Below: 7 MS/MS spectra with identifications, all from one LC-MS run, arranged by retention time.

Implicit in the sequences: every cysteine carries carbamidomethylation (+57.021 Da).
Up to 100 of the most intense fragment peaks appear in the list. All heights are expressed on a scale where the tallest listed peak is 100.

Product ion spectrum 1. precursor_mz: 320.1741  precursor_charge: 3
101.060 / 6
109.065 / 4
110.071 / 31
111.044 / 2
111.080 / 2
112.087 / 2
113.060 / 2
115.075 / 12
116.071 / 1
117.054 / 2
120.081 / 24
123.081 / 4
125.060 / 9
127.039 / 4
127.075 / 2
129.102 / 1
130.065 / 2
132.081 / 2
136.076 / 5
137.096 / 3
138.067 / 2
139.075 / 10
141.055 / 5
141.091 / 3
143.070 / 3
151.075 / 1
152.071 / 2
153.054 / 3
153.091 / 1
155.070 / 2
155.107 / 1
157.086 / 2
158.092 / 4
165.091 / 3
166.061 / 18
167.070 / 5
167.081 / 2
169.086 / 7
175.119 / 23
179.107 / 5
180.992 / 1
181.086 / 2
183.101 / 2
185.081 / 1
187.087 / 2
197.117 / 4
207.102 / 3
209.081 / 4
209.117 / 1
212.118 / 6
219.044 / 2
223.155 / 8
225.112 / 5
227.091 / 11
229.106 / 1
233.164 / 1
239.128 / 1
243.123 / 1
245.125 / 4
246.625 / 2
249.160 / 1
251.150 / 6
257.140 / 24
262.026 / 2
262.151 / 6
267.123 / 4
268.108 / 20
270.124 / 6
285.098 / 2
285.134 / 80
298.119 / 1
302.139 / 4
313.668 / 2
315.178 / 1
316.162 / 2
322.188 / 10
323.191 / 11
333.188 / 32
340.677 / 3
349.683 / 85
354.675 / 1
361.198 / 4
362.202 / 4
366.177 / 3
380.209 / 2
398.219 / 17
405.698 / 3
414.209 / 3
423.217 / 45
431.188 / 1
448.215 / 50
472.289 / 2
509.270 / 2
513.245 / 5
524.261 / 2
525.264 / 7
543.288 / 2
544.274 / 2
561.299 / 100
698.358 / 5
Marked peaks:
175.119 → y1 +R
262.151 → y2 +S
333.188 → y3 +A
448.215 → y4 +D
561.299 → y5 +I
698.358 → y6 +H
349.683 → y6++
423.217 → y7++ +F
398.219 → b3 +LFH
313.668 → b5++ +ID
158.092 → y1-NH3
245.125 → y2-NH3
315.178 → y3-H2O
316.162 → y3-NH3
431.188 → y4-NH3
543.288 → y5-H2O
544.274 → y5-NH3
340.677 → y6-H2O++
414.209 → y7-H2O++
380.209 → b3-H2O
233.164 → a2
223.155 → internal HI-CO
251.150 → internal HI
257.140 → internal FH-CO
285.134 → internal FH
366.177 → internal HID
513.245 → internal FHID
110.071 → imm H
112.087 → imm R-NH3
120.081 → imm F
Top candidate: LFHIDASR
Estimated confidence: 99%
Matched intensity: 67%

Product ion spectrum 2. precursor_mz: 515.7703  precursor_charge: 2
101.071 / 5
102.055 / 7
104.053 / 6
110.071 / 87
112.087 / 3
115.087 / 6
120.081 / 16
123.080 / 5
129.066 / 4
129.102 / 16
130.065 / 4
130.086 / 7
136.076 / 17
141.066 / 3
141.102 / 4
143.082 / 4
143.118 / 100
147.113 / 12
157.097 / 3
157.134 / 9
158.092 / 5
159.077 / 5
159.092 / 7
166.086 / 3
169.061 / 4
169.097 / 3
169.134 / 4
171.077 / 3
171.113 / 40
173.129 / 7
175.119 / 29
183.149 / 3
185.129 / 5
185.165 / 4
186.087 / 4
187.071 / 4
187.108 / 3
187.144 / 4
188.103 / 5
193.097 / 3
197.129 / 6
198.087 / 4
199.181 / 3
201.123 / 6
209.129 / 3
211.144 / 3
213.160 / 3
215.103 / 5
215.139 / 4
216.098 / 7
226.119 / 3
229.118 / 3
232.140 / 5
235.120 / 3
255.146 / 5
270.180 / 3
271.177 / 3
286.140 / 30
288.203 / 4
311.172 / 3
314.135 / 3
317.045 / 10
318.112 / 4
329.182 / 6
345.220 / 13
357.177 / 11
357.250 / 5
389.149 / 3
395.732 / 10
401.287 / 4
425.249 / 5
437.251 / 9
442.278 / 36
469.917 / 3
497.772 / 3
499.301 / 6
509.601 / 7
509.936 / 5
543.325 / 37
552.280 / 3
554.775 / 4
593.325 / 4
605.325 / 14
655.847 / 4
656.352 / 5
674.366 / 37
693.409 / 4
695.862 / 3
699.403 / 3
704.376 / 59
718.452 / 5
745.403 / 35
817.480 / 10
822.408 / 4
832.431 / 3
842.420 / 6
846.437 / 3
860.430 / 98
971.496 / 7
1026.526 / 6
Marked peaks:
175.119 → y1 +R
232.140 → y2 +G
345.220 → y3 +I
442.278 → y4 +P
543.325 → y5 +T
674.366 → y6 +M
745.403 → y7 +A
860.430 → y8 +D
171.113 → b2 +AV
286.140 → b3 +D
357.177 → b4 +A
158.092 → y1-NH3
425.249 → y4-NH3
656.352 → y6-H2O
842.420 → y8-H2O
143.118 → a2
329.182 → a4
159.077 → internal DA-CO
183.149 → internal PI-CO
187.071 → internal DA
187.108 → internal VD-CO
211.144 → internal PI
215.103 → internal VD
318.112 → internal DAM
104.053 → imm M
112.087 → imm R-NH3
Top candidate: AVDAMTPIGR
Estimated confidence: 99%
Matched intensity: 50%
Organism: Streptomyces albidoflavus

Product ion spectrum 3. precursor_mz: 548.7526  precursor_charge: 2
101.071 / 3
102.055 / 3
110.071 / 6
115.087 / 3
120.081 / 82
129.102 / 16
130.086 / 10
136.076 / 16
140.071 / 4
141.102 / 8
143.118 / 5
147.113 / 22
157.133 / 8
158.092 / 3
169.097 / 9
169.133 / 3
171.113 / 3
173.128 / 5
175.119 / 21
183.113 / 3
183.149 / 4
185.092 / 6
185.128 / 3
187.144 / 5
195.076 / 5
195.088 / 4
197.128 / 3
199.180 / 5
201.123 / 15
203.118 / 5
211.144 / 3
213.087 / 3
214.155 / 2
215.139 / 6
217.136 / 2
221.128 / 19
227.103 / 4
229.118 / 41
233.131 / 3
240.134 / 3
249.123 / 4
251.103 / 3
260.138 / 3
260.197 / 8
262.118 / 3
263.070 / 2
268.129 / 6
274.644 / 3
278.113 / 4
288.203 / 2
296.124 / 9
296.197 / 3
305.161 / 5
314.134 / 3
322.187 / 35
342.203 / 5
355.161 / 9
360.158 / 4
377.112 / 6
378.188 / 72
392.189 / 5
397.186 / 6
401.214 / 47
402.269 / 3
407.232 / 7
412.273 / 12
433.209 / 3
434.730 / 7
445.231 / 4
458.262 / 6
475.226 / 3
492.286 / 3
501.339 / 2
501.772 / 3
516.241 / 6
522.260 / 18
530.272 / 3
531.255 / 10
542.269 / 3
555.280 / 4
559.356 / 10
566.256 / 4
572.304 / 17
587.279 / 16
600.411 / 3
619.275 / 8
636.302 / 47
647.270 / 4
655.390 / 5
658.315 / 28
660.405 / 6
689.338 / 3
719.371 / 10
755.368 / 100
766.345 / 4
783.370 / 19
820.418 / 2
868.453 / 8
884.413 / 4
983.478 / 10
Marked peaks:
147.113 → y1 +K
260.197 → y2 +I
407.232 → y3 +M(ox)
522.260 → y4 +D
636.302 → y5 +N
783.370 → y6 +F
392.189 → y6++
884.413 → y7 +T
213.087 → b2 +(pyro)-QT
314.134 → b3 +T
129.102 → y1-H2O
130.086 → y1-NH3
458.262 → y4-CH4SO
572.304 → y5-CH4SO
619.275 → y5-NH3
719.371 → y6-CH4SO
766.345 → y6-NH3
820.418 → y7-CH4SO
195.076 → b2-H2O
296.124 → b3-H2O
185.092 → a2
377.112 → internal NDM(ox)
101.071 → imm Q
120.081 → imm F
Top candidate: (pyro)-QTTFNDM(ox)IK
Estimated confidence: 99%
Matched intensity: 31%
Further peaks fit a co-eluting peptide: IDLPAADPER, 2+, precursor 548.78. Ions: y1 175.119, b2 229.118, b3 342.203, y3 401.214, y4 516.241, y5 587.279, y6 658.315, y7 755.368, y8 868.453, y9 983.478

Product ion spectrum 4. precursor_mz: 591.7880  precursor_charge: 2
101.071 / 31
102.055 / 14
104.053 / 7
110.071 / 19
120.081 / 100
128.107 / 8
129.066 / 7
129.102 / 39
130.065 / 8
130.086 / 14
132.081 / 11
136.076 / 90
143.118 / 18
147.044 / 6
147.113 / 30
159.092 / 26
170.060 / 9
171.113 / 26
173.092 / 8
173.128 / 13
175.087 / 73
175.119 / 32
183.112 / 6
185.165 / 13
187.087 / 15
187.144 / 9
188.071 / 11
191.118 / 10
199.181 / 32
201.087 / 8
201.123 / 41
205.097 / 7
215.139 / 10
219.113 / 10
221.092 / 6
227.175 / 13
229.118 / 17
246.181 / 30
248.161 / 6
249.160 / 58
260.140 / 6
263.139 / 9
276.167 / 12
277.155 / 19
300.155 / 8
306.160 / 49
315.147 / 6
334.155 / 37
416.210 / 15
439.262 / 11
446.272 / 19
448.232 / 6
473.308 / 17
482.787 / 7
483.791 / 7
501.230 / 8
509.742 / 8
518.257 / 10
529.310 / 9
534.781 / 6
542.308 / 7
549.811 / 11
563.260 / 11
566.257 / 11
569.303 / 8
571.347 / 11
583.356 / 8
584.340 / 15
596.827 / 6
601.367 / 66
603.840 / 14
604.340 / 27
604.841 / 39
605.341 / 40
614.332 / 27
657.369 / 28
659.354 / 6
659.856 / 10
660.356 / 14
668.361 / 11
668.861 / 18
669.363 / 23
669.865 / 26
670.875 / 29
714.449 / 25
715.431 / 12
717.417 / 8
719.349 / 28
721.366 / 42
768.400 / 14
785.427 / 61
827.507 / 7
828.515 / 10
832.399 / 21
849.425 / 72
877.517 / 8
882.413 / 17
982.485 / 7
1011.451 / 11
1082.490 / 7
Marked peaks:
175.119 → y1 +R
276.167 → y2 +T
446.272 → y4 +GL
721.366 → y6 +QM(ox)
849.425 → y7 +Q
518.257 → y8++ +W
334.155 → b2 +FW
529.310 → y5-CH4SO
657.369 → y6-CH4SO
785.427 → y7-CH4SO
832.399 → y7-NH3
416.210 → y7-H2O++
509.742 → y8-NH3++
306.160 → a2
101.071 → imm Q
104.053 → imm M
120.081 → imm F
159.092 → imm W
Top candidate: FWQQM(ox)GLTR
Estimated confidence: 99%
Matched intensity: 29%

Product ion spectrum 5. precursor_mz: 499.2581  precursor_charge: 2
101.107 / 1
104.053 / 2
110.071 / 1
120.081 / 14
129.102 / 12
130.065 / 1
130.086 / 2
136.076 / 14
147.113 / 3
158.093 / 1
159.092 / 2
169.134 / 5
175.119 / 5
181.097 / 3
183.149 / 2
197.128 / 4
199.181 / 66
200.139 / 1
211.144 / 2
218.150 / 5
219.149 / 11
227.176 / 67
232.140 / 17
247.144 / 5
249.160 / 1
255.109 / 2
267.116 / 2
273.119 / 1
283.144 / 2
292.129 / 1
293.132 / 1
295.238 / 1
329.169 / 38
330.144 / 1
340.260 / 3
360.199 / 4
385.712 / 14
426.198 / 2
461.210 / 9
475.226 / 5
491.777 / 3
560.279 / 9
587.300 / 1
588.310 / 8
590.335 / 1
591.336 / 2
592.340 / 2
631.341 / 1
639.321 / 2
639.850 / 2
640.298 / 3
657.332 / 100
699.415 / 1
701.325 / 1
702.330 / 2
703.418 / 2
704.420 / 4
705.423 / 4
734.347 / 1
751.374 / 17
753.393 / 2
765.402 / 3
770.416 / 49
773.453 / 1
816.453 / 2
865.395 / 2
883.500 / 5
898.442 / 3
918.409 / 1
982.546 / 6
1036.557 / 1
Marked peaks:
175.119 → y1 +R
360.199 → y3 +AN
475.226 → y4 +D
588.310 → y5 +L
751.374 → y6 +Y
898.442 → y7 +F
247.144 → b2 +VF
158.093 → y1-NH3
734.347 → y6-NH3
219.149 → a2
120.081 → imm F
136.076 → imm Y
Top candidate: VFYLDANR
Estimated confidence: 99%
Matched intensity: 15%
Further peaks fit a co-eluting peptide: IILPVNDGR, 2+, precursor 498.80. Ions: b2 227.176, y2 232.140, b3 340.260, y4 461.210, y5 560.279, y6 657.332, y7 770.416, y8 883.500

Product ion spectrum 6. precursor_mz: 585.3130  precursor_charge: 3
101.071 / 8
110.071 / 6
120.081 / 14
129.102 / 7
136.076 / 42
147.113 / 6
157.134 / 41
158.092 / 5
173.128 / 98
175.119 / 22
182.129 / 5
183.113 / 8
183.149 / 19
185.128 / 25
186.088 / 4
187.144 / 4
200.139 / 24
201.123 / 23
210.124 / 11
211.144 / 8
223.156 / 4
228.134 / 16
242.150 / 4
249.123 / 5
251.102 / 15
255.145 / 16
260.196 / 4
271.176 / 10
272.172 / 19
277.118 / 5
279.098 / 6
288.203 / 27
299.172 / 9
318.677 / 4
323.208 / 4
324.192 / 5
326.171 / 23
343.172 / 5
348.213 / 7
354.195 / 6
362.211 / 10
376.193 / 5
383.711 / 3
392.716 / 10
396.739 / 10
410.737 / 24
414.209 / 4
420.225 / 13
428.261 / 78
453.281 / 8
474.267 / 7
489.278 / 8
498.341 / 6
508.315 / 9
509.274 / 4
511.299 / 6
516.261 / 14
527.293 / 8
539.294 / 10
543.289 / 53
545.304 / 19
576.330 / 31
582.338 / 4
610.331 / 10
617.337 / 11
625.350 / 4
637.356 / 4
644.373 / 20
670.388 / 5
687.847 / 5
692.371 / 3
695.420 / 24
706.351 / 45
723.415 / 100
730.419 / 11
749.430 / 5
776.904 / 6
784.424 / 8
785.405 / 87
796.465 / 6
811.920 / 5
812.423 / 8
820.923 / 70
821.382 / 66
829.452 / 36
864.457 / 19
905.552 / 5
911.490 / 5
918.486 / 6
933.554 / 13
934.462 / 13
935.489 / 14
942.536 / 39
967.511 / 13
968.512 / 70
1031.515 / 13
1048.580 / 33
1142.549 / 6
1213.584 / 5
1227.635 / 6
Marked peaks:
175.119 → y1 +R
272.172 → y2 +P
428.261 → y4 +GV
543.289 → y5 +D
706.351 → y6 +Y
821.382 → y7 +D
934.462 → y8 +I
1031.515 → y9 +P
516.261 → y9++
1227.635 → y11 +PV
692.371 → y12++ +R
785.405 → y14++ +GE
820.923 → y15++ +A
185.128 → b2 +LA
242.150 → b3 +G
527.293 → b5 +ER
723.415 → b7 +PV
362.211 → b7++
410.737 → b8++ +P
933.554 → b9 +I
1048.580 → b10 +D
158.092 → y1-NH3
255.145 → y2-NH3
811.920 → y15-H2O++
157.134 → a2
695.420 → a7
905.552 → a9
183.149 → internal PI-CO
211.144 → internal PI
251.102 → internal DY-CO
279.098 → internal DY
326.171 → internal PID
343.172 → internal GER
414.209 → internal AGER
136.076 → imm Y
812.423 → y15-H2O++ iso1
Top candidate: LAGERPVPIDYDGVPR
Estimated confidence: 99%
Matched intensity: 54%
Organism: Streptomyces albidoflavus
Further peaks fit a co-eluting peptide: QVIGQVAADLR, 2+, precursor 585.34. Ions: b2 228.134, y2 288.203, y4 474.267, y5 545.304, y6 644.373, y8 829.452, y9 942.536

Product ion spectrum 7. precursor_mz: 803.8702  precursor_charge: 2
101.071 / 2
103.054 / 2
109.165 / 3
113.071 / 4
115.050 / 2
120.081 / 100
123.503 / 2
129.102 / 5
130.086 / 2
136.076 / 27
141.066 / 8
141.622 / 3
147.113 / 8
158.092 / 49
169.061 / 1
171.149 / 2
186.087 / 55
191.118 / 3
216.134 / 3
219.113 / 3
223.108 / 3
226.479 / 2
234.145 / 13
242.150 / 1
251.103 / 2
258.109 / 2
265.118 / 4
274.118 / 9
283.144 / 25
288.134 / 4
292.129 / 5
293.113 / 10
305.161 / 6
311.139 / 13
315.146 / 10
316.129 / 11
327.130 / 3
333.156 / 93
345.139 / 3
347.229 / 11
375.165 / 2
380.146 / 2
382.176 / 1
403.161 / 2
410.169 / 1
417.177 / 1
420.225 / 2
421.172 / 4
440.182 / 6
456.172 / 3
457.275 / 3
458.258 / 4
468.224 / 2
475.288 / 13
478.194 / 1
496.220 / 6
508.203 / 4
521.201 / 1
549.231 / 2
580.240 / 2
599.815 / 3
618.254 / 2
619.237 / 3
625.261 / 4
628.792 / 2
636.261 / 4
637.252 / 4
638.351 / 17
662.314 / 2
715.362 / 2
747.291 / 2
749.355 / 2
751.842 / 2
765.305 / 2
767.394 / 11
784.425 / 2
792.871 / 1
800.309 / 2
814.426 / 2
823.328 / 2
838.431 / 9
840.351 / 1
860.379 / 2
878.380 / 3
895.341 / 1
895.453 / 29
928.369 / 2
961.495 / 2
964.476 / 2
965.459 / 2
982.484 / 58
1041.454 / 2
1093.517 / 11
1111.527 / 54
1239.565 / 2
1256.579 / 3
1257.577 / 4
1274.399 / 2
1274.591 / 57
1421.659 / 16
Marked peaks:
147.113 → y1 +K
234.145 → y2 +S
347.229 → y3 +L
475.288 → y4 +Q
638.351 → y5 +Y
767.394 → y6 +E
838.431 → y7 +A
895.453 → y8 +G
982.484 → y9 +S
1111.527 → y10 +E
1274.591 → y11 +Y
1421.659 → y12 +F
186.087 → b2 +NA
333.156 → b3 +F
496.220 → b4 +Y
625.261 → b5 +E
840.351 → b8 +SGA
129.102 → y1-H2O
130.086 → y1-NH3
216.134 → y2-H2O
457.275 → y4-H2O
458.258 → y4-NH3
964.476 → y9-H2O
965.459 → y9-NH3
1093.517 → y10-H2O
1256.579 → y11-H2O
628.792 → y11-H2O++
169.061 → b2-NH3
315.146 → b3-H2O
316.129 → b3-NH3
823.328 → b8-NH3
158.092 → a2
305.161 → a3
468.224 → a4
191.118 → internal AF-CO
219.113 → internal AF
242.150 → internal QL
258.109 → internal GAE
265.118 → internal YE-CO
283.144 → internal FY-CO
292.129 → internal YQ
293.113 → internal YE
311.139 → internal FY
345.139 → internal ESGA
380.146 → internal YES
382.176 → internal AFY
403.161 → internal EYQ-H2O
421.172 → internal EYQ
440.182 → internal FYE
101.071 → imm Q
120.081 → imm F
136.076 → imm Y
Top candidate: NAFYESGAEYQLSK
Estimated confidence: 99%
Matched intensity: 87%
Organism: Streptomyces albidoflavus

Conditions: The peptides come from proteins digested with trypsin. Which instrument and fragmentation? Orbitrap Exploris 480 and HCD.